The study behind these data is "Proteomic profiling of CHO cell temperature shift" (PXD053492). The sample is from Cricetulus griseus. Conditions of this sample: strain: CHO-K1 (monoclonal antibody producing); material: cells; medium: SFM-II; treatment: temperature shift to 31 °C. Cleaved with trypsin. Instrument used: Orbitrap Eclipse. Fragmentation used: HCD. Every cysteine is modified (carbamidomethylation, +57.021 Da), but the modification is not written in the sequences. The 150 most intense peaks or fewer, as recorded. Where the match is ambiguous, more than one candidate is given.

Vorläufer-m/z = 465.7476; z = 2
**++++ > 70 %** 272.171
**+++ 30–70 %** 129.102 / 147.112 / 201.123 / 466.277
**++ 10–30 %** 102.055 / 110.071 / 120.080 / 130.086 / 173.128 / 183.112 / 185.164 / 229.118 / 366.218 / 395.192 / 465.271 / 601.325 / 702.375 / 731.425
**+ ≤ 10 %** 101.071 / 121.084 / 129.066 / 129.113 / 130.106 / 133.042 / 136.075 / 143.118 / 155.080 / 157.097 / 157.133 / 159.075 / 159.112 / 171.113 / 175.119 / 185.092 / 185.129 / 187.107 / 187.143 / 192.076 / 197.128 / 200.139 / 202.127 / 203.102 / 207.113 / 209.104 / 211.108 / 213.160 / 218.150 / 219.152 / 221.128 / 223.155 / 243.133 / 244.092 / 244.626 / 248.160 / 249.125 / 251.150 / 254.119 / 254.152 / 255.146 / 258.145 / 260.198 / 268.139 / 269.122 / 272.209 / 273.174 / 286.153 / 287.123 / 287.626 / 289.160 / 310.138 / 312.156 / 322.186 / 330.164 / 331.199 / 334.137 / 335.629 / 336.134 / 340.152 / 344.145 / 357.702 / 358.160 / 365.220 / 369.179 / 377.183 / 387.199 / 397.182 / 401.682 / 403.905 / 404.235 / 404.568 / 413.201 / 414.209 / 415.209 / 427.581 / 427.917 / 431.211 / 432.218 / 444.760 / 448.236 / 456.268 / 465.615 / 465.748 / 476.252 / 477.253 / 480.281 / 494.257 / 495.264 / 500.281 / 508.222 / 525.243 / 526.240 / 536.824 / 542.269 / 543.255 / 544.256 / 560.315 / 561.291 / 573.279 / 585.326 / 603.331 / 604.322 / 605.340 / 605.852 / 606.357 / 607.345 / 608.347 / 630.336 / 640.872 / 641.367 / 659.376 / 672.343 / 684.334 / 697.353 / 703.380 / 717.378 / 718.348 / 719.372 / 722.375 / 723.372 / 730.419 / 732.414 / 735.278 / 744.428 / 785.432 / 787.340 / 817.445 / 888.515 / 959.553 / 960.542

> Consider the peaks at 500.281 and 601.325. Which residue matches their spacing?
Here the gap is 101.044, a match for threonine (T) with its residue mass of 101.048.

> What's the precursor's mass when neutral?
Subtract 1.00728 from the m/z and multiply the result by 2: 929.481 Da.

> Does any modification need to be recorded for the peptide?
The answer is no.

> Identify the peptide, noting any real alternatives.
  EVTTIDPR [high]

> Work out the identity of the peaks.
y1 175.119; y2 272.171; y3 387.199; y4 500.281; y5 601.325; y6 702.375; b2 229.118; b3 330.164; b4 431.211; y2-NH3 255.146; b2-H2O 211.108; b3-H2O 312.156; b4-H2O 413.201; a1 102.055; a2 201.123; parent^2 465.748; imm(R) 129.113; a2 isotope 202.127; y2 isotope 273.174; y6 isotope 703.380
Probably mixed in: EREQQDLEFAK, 3+, precursor 464.90. Ions: y1 147.112; y2 218.150; b2 286.153; y3 365.220; y4 494.257; b4 543.255; y5 607.345; y6 722.375